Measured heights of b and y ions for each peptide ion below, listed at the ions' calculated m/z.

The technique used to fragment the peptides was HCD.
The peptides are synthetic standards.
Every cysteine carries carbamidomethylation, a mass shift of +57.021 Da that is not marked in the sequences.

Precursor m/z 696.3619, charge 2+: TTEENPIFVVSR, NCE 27
203.103 Th / 16 = b2
262.151 Th / 11 = y2
332.145 Th / 6 = b3
361.219 Th / 18 = y3
409.250 Th / 7 = y7++
460.288 Th / 15 = y4
461.188 Th / 10 = b4
466.272 Th / 3 = y8++
530.793 Th / 1 = y9++
575.231 Th / 10 = b5
595.314 Th / 2 = y10++
607.356 Th / 24 = y5
645.838 Th / 1 = y11++
672.284 Th / 2 = b6
720.440 Th / 7 = y6
785.368 Th / 1 = b7
817.493 Th / 100 = y7
931.536 Th / 34 = y8
1031.504 Th / 2 = b9
1060.579 Th / 23 = y9
1130.573 Th / 1 = b10
1189.621 Th / 21 = y10
1290.669 Th / 1 = y11

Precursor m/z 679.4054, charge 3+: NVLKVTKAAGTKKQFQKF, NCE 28
214.119 Th / 66 = b2
294.181 Th / 30 = y2
327.203 Th / 27 = b3
741.925 Th / 28 = y13++
791.459 Th / 59 = y14++
855.507 Th / 65 = y15++
872.017 Th / 25 = b16++
912.049 Th / 100 = y16++

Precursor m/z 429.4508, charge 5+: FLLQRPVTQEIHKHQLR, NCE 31
175.119 Th / 36 = y1
261.160 Th / 13 = b2
277.164 Th / 13 = y4++
288.203 Th / 9 = y2
341.211 Th / 10 = y5++
409.741 Th / 36 = y6++
416.262 Th / 10 = y3
466.283 Th / 18 = y7++
530.804 Th / 9 = y8++
547.981 Th / 23 = y13+++
553.320 Th / 68 = y4
590.668 Th / 100 = y14+++
594.833 Th / 11 = y9++
628.362 Th / 74 = y15+++
645.357 Th / 21 = y10++
681.415 Th / 41 = y5
694.891 Th / 5 = y11++
743.418 Th / 9 = y12++
818.474 Th / 21 = y6
931.558 Th / 3 = y7

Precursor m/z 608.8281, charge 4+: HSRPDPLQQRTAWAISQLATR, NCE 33
175.119 Th / 44 = y1
276.167 Th / 8 = y2
297.143 Th / 95 = b5++
345.670 Th / 10 = b6++
347.204 Th / 40 = y3
460.288 Th / 55 = y4
463.244 Th / 9 = b12+++
525.271 Th / 19 = b13+++
548.950 Th / 9 = b14+++
588.346 Th / 24 = y5
593.279 Th / 50 = b5
608.321 Th / 67 = b10++
609.336 Th / 67 = y11++
658.342 Th / 15 = b17+++
675.378 Th / 100 = y6
694.363 Th / 33 = b12++
765.749 Th / 9 = y20+++
787.403 Th / 38 = b13++
788.462 Th / 22 = y7
815.445 Th / 15 = y14++
822.921 Th / 77 = b14++
859.500 Th / 13 = y8
920.513 Th / 43 = y16++

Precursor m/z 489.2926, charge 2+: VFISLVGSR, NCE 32
175.119 Th / 4 = y1
247.144 Th / 55 = b2
262.151 Th / 2 = y2
266.166 Th / 1 = y5++
319.172 Th / 16 = y3
360.228 Th / 3 = b3
366.224 Th / 1 = y7++
418.241 Th / 24 = y4
439.758 Th / 1 = y8++
447.260 Th / 3 = b4
531.325 Th / 20 = y5
560.344 Th / 1 = b5
618.357 Th / 99 = y6
731.441 Th / 100 = y7
878.509 Th / 17 = y8

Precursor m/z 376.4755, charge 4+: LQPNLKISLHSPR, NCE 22
242.150 Th / 9 = b2
248.635 Th / 4 = y4++
272.172 Th / 2 = y2
305.177 Th / 1 = y5++
339.203 Th / 1 = b3
348.693 Th / 1 = y6++
359.204 Th / 5 = y3
382.233 Th / 1 = b10+++
388.900 Th / 1 = y10+++
405.235 Th / 2 = y7++
411.243 Th / 1 = b11+++
421.251 Th / 100 = y11+++
463.937 Th / 1 = y12+++
469.283 Th / 3 = y8++
496.263 Th / 3 = y4
525.825 Th / 4 = y9++
582.846 Th / 5 = y10++
609.347 Th / 1 = y5
696.379 Th / 1 = y6
809.463 Th / 1 = y7

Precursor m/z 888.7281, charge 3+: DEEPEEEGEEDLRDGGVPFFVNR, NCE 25
175.119 Th / 4 = y1
245.077 Th / 52 = b2
374.119 Th / 25 = b3
390.214 Th / 22 = y6++
471.172 Th / 3 = b4
632.333 Th / 6 = y11++
682.367 Th / 4 = y5
688.875 Th / 22 = y12++
729.257 Th / 3 = b6
746.389 Th / 6 = y13++
779.420 Th / 33 = y6
810.910 Th / 9 = y14++
875.431 Th / 6 = y15++
903.942 Th / 40 = y16++
915.321 Th / 7 = b8
968.463 Th / 29 = y17++
1032.985 Th / 18 = y18++
1097.506 Th / 12 = y19++
1146.032 Th / 100 = y20++
1210.554 Th / 9 = y21++

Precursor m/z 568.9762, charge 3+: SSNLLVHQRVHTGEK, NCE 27
147.113 Th / 44 = y1
175.071 Th / 15 = b2
276.155 Th / 6 = y2
289.114 Th / 13 = b3
402.198 Th / 19 = b4
477.759 Th / 6 = y8++
546.289 Th / 35 = y9++
595.823 Th / 68 = y10++
652.365 Th / 100 = y11++
708.907 Th / 33 = y12++
765.929 Th / 74 = y13++
779.908 Th / 19 = b14++
809.445 Th / 13 = y14++

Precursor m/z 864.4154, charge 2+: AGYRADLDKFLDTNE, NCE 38
129.066 Th / 3 = b2
148.060 Th / 4 = y1
262.103 Th / 12 = y2
292.129 Th / 2 = b3
363.151 Th / 3 = y3
431.706 Th / 1 = b8++
448.230 Th / 11 = b4
495.754 Th / 4 = b9++
519.267 Th / 4 = b5
569.288 Th / 26 = b10++
625.830 Th / 8 = b11++
634.294 Th / 47 = b6
683.344 Th / 5 = b12++
733.867 Th / 1 = b13++
747.378 Th / 17 = b7
790.889 Th / 1 = b14++
862.405 Th / 100 = b8
866.425 Th / 1 = y7
990.500 Th / 24 = b9
1137.569 Th / 6 = b10
1250.653 Th / 3 = b11
1365.680 Th / 7 = b12

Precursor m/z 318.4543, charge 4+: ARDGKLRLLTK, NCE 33
147.113 Th / 44 = y1
228.146 Th / 48 = b2
248.160 Th / 27 = y2
264.648 Th / 2 = b5++
266.496 Th / 11 = b7+++
304.191 Th / 3 = b8+++
310.215 Th / 10 = y8+++
315.719 Th / 4 = y5++
321.190 Th / 3 = b6++
343.172 Th / 100 = b3
361.245 Th / 4 = y3
372.261 Th / 52 = y6++
399.241 Th / 34 = b7++
400.194 Th / 22 = b4
400.591 Th / 2 = y10+++
436.308 Th / 3 = y7++
455.783 Th / 13 = b8++
464.819 Th / 8 = y8++
474.329 Th / 3 = y4
512.325 Th / 8 = b9++
528.289 Th / 7 = b5
630.430 Th / 4 = y5
641.373 Th / 2 = b6
743.514 Th / 8 = y6

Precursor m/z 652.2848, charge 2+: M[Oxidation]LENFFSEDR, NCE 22
175.119 Th / 11 = y1
261.127 Th / 100 = b2
290.146 Th / 21 = y2
390.169 Th / 61 = b3
419.188 Th / 14 = y3
457.704 Th / 1 = y7++
504.212 Th / 21 = b4
506.221 Th / 69 = y4
522.225 Th / 4 = y8++
578.767 Th / 2 = y9++
651.281 Th / 45 = b5
653.289 Th / 96 = y5
798.349 Th / 13 = b6
800.357 Th / 40 = y6
885.381 Th / 2 = b7
914.400 Th / 80 = y7
1014.424 Th / 3 = b8
1043.443 Th / 93 = y8
1129.451 Th / 3 = b9
1156.527 Th / 9 = y9

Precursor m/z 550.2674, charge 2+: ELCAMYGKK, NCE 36
147.113 Th / 34 = y1
243.134 Th / 13 = b2
275.208 Th / 18 = y2
332.229 Th / 50 = y3
349.189 Th / 25 = y6++
403.165 Th / 3 = b3
429.204 Th / 18 = y7++
485.746 Th / 3 = y8++
495.293 Th / 63 = y4
626.333 Th / 58 = y5
697.370 Th / 85 = y6
857.401 Th / 100 = y7
970.485 Th / 3 = y8